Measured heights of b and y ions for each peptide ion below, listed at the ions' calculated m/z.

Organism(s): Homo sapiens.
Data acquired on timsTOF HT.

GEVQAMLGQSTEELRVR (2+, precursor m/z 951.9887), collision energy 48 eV
286.14 [555] (b3)
414.20 [666] (b4)
485.24 [888] (b5)
543.37 [999] (y4)
672.42 [539] (y5)
729.36 [919] (b7)
914.44 [761] (b9)
989.54 [777] (y8)
1174.62 [523] (y10)

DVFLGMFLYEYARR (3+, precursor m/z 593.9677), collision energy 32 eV
215.10 [203] (b2)
362.17 [141] (b3)
559.29 [367] (y8^2+)
565.32 [185] (y4)
624.81 [395] (y9^2+)
653.32 [165] (y10^2+)
694.36 [254] (y5)
709.87 [268] (y11^2+)
783.40 [999] (y12^2+)
857.43 [192] (y6)
1117.58 [103] (y8)

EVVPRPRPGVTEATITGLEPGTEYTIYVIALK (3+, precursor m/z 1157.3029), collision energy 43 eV
331.23 [418] (y3)
444.32 [401] (y4)
543.39 [683] (y5)
659.37 [999] (b12^2+)
706.45 [359] (y6)
920.58 [606] (y8)
1002.05 [640] (b19^2+)
1041.57 [487] (y19^2+)
1050.58 [675] (b20^2+)
1129.61 [512] (b22^2+)
1194.13 [299] (b23^2+)
1326.19 [538] (b25^2+)
1370.76 [487] (y12)
1382.73 [290] (b26^2+)
1571.86 [333] (y29^2+)
1605.86 [461] (b30^2+)

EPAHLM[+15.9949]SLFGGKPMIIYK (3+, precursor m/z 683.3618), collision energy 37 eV
310.18 [221] (y2)
348.16 [486] (b6^2+)
382.72 [703] (y6^2+)
423.26 [217] (y3)
435.20 [407] (b4)
446.77 [239] (y7^2+)
503.79 [402] (y9^2+)
536.34 [796] (y4)
548.28 [274] (b5)
577.33 [442] (y10^2+)
667.38 [999] (y5)
677.38 [256] (y12^2+)
695.32 [310] (b6)
756.87 [239] (b14^2+)
764.44 [782] (y6)
782.35 [314] (b7)
807.44 [323] (y14^2+)
813.41 [208] (b15^2+)
875.97 [239] (y15^2+)
892.53 [172] (y7)
895.43 [230] (b8)
949.55 [164] (y8)
960.02 [186] (y17^2+)
1006.58 [504] (y9)
1042.50 [172] (b9)
1099.52 [327] (b10)
1153.64 [451] (y10)
1156.55 [159] (b11)

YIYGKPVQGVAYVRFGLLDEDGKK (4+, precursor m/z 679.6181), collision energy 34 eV
277.15 [505] (b2)
332.23 [399] (y3)
447.26 [476] (y4)
497.24 [446] (b4)
576.30 [196] (y5)
639.35 [446] (y11^2+)
670.36 [262] (b12^2+)
688.88 [250] (y12^2+)
691.33 [297] (y6)
770.41 [297] (y13^2+)
804.41 [226] (y7)
805.93 [482] (y14^2+)
821.46 [161] (b7)
855.46 [345] (y15^2+)
883.98 [488] (y16^2+)
917.49 [571] (y8)
948.00 [327] (y17^2+)
949.51 [392] (b8)
956.53 [458] (b17^2+)
974.52 [387] (y9)
997.54 [280] (y18^2+)
1006.54 [208] (b9)
1046.07 [999] (y19^2+)
1121.58 [178] (y10)
1138.62 [226] (y21^2+)